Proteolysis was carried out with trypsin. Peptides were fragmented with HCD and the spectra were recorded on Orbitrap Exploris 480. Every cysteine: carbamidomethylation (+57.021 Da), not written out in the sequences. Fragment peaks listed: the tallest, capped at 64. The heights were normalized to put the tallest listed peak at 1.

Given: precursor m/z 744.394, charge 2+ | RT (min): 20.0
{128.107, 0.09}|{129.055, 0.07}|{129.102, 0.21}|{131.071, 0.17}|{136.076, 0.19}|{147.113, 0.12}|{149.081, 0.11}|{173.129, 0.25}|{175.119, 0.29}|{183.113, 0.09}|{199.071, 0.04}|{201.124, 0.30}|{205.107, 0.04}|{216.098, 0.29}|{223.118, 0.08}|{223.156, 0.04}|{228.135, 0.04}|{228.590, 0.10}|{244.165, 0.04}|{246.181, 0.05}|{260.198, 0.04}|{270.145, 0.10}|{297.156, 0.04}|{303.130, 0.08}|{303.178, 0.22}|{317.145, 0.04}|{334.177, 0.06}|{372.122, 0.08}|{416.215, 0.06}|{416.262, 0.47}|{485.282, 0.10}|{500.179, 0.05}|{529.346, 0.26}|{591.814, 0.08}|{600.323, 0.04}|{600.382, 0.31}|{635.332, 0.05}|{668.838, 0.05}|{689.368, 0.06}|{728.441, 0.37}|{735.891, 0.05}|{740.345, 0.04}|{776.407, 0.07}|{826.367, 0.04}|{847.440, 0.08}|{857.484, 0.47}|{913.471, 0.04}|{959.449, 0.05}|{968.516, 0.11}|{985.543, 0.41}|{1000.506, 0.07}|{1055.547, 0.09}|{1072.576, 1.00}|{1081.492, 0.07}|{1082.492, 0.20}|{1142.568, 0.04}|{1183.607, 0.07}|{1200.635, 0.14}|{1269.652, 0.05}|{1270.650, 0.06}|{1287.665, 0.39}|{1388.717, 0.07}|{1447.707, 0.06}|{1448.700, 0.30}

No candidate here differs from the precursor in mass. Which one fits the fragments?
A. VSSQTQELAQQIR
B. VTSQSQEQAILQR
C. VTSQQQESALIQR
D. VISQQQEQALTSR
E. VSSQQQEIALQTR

Option B.

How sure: confident
Assigned peaks: 173.129 -> a2; 175.119 -> y1; 183.113 -> b2-H2O; 201.124 -> b2; 216.098 -> int(SQ); 270.145 -> b3-H2O; 303.130 -> int(SQS); 303.178 -> y2; 317.145 -> int(TSQ); 416.215 -> b4; 416.262 -> y3; 529.346 -> y4; 591.814 -> y10-H2O++; 600.382 -> y5; 635.332 -> y11-H2O++; 728.441 -> y6; 857.484 -> y7; 959.449 -> b9; 968.516 -> y8-NH3; 985.543 -> y8; 1055.547 -> y9-NH3; 1072.576 -> y9; 1183.607 -> y10-NH3; 1200.635 -> y10; 1269.652 -> y11-H2O; 1270.650 -> y11-NH3; 1287.665 -> y11; 1388.717 -> y12